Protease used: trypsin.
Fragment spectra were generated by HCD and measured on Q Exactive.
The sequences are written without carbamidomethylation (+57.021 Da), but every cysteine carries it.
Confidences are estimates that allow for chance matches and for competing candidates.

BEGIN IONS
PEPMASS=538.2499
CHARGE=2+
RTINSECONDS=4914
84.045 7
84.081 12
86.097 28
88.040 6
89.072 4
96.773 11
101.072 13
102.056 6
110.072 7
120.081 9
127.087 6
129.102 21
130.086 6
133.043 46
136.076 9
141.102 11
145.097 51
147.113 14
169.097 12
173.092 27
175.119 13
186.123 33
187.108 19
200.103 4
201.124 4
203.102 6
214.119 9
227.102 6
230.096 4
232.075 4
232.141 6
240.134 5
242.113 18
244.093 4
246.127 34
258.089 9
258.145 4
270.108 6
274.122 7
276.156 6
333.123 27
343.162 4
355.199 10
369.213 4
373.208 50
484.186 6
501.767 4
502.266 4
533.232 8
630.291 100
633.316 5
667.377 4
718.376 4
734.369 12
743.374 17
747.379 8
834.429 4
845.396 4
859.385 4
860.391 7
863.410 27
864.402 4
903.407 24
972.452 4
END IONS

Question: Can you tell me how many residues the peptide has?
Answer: It has 9 residues.

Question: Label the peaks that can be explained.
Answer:
mz,ion
147.11,y1
276.16,y2
373.21,y3
630.29,y5
743.37,y6
903.41,y7
173.09,b2
333.12,b3
129.10,y1-H2O
130.09,y1-NH3
258.15,y2-H2O
355.20,y3-H2O
145.10,a2
227.10,PE internal
230.10,PC-CO internal
232.08,AC internal
246.13,CI-CO internal
258.09,PC internal
274.12,CI internal
484.19,PCPE internal
84.05,imm. E-H2O
84.08,imm. K-NH3
86.10,imm. L/I
102.06,imm. E
133.04,imm. C(cam)

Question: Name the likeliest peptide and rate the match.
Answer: TACIPCPEK - confident

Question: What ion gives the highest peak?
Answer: Identity of m/z 630.291: y5 - the last 5 residues (PCPEK), charge 1+.

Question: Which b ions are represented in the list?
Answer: b2 and b3.